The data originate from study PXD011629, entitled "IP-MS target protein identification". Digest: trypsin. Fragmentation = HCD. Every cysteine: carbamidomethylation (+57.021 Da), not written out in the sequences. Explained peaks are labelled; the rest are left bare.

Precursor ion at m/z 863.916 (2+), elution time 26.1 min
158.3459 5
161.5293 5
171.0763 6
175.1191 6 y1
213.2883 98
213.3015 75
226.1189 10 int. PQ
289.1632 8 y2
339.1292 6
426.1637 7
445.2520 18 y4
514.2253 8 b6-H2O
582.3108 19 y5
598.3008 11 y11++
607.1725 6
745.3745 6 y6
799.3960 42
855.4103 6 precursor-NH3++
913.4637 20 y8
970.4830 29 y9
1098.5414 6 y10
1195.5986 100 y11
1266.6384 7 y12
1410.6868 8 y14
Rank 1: QSTGSAPQGPAYHGVNR - 0.99
Modifications: none
Chemical formula: C72H111N25O25
Calculated monoisotopic mass: 1725.8183 Da
Intensity explained: 51%
Cleavages seen: 11 of 16
Protein's organism: Homo sapiens
Neutral mass: 1725.817 Da